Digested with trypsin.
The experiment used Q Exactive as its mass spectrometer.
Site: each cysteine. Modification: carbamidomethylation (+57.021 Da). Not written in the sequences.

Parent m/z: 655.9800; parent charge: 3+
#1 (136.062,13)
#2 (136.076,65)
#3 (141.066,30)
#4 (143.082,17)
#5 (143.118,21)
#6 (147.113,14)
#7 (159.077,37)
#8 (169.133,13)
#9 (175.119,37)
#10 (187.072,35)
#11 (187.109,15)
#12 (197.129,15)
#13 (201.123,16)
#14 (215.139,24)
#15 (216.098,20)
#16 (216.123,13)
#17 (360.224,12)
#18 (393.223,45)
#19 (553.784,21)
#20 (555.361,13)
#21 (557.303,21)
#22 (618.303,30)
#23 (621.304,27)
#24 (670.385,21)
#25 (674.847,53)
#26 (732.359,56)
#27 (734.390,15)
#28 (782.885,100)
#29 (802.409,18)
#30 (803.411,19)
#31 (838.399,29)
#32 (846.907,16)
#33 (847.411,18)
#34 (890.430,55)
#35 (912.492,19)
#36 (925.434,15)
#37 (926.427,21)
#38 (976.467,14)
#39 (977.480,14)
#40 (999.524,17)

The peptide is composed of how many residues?
It contains 17 residues.

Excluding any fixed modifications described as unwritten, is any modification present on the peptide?
No, nothing to report.

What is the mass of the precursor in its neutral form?
1964.918 Da, calculated as (m/z − 1.00728) × 3.

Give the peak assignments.
| m/z | ion |
|---|---|
| 175.12 | y1 |
| 393.22 | y3 |
| 553.78 | y9^2 |
| 618.30 | y10^2 |
| 674.85 | y11^2 |
| 732.36 | y12^2 |
| 782.89 | y13^2 |
| 846.91 | y14^2 |
| 890.43 | y15^2 |
| 187.07 | b2 |
| 838.40 | y14-NH3^2 |
| 159.08 | a2 |
| 216.10 | int. SQ |
| 847.41 | y14^2 iso1 |

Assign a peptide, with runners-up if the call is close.
GESQTDIEIAREEDFAR - 99%

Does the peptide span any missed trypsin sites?
No cut occurred after R11, so the count is 1.

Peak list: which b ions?
b2.

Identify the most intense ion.
m/z 782.885 represents y13^2, namely the last 13 residues (TDIEIAREEDFAR), charge 2+.

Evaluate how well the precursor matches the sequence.
Calculated m/z: 655.9765; error: +5.4 ppm.